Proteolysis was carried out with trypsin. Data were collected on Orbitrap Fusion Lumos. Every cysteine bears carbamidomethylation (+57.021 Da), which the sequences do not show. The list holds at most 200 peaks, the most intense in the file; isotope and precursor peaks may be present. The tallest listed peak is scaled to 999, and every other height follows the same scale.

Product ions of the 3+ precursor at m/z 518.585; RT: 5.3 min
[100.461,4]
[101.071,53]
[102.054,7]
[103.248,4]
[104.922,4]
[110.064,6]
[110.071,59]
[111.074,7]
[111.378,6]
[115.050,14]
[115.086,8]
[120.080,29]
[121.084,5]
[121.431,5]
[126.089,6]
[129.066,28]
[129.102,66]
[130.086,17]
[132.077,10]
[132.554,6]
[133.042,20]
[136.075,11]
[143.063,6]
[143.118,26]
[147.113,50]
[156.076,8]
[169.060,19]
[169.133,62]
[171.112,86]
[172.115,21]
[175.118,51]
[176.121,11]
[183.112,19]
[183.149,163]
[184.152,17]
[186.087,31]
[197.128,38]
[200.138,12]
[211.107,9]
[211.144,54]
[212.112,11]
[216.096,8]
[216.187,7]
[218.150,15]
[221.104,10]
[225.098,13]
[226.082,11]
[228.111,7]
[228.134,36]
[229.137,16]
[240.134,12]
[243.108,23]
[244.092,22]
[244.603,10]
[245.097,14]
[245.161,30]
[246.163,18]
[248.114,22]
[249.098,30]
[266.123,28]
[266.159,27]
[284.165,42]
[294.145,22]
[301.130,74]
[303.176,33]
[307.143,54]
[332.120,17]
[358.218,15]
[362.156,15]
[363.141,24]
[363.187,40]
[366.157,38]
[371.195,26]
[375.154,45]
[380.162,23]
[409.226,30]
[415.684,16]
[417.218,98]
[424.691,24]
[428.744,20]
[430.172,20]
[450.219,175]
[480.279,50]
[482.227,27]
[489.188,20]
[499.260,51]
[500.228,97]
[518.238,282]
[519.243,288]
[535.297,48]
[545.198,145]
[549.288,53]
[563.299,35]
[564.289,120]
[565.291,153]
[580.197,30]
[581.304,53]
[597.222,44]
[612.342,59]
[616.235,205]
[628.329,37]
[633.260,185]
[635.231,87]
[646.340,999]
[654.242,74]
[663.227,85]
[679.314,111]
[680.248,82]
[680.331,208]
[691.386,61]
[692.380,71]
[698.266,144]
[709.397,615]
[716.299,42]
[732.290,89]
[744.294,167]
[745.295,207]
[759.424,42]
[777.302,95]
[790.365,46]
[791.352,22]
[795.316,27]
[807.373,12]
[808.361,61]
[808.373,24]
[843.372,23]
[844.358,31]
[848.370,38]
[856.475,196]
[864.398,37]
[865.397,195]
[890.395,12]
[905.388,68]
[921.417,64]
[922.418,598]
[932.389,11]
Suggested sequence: QHNCGTPLPVSSEK
Probability correct: 0.99
Modified residues: only the fixed ones
Molecular formula: C64H104N20O23S
Monoisotopic mass: 1552.7304 Da
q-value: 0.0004
Neutral mass: 1552.733 Da
Residues the ladder does not order: Q1-H2, N3-G5, S12-E13
Fragment matches: 646.340 [y6], 856.475 [y8], 450.219 [y4], 698.266 [b6], 777.302 [b7-H2O], 129.102 [y1-H2O], 110.071 [immonium H], 101.071 [a1], 549.288 [y5], 499.260 [y10-NH3 2+], 147.113 [y1], 597.222 [b5], 759.424 [y7], 363.187 [y3], 628.329 [y6-H2O], 580.197 [b5-NH3], 249.098 [b2-NH3], 266.123 [b2], 795.316 [b7], 371.195 [int(PVSS)], 363.141 [b3-NH3], 248.114 [b2-H2O], 133.042 [immonium C(cam)], 428.744 [y8 2+], 130.086 [y1-NH3], 362.156 [b3-H2O], 890.395 [b8-H2O], 102.054 [immonium E], 111.074 [immonium H 13C]
Likely also present: LGGQDFNQR/2 at m/z 517.75, with 171.112 [b2], 175.118 [y1], 228.134 [b3], 303.176 [y2], 417.218 [y3], 564.289 [y4], 679.314 [y5], 807.373 [y6], 864.398 [y7], 921.417 [y8]